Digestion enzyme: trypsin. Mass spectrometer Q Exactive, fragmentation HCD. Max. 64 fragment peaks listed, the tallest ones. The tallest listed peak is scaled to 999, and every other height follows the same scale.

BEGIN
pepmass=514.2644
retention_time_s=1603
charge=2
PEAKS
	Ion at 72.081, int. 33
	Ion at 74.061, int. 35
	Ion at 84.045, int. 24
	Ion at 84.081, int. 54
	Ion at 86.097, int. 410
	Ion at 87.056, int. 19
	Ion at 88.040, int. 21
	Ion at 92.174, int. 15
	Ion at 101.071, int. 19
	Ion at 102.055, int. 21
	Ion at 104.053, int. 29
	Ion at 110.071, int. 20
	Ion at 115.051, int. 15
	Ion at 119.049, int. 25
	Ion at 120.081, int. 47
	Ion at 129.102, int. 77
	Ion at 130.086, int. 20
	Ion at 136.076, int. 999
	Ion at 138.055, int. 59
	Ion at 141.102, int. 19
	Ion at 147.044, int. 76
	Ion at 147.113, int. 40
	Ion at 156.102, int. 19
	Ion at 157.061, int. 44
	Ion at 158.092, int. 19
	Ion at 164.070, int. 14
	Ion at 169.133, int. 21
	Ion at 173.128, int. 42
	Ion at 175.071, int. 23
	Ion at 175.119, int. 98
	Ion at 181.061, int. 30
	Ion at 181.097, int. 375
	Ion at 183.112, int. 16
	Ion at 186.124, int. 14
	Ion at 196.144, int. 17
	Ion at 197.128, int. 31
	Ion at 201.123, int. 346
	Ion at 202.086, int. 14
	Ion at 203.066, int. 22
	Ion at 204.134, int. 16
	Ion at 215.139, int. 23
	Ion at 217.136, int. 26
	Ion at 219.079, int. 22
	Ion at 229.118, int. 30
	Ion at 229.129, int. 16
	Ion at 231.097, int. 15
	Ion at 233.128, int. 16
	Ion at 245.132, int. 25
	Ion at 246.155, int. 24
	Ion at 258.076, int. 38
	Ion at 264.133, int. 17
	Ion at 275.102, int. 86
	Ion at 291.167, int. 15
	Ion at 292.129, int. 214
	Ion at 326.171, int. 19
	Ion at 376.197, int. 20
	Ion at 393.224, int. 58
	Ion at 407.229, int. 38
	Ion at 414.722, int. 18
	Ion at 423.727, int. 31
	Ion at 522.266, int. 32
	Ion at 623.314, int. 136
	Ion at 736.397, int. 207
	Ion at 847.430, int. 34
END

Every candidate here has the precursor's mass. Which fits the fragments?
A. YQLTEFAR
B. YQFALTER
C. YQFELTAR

Selected: A, YQLTEFAR. b and y ions matched in the spectrum: 7 for A, 4 for B and 4 for C.

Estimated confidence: high
Annotation: 74.061 is Imm-T | 84.045 is Imm-E-H2O | 86.097 is Imm-L/I | 101.071 is Imm-Q | 102.055 is Imm-E | 120.081 is Imm-F | 136.076 is Imm-Y | 158.092 is y1-NH3 | 175.119 is y1 | 197.128 is int LT-H2O | 215.139 is int LT | 229.129 is y2-NH3 | 231.097 is int TE | 246.155 is y2 | 264.133 is a2 | 275.102 is b2-NH3 | 292.129 is b2 | 376.197 is y3-NH3 | 393.224 is y3 | 423.727 is y7-H2O²⁺ | 522.266 is y4 | 623.314 is y5 | 736.397 is y6 | 847.430 is y7-NH3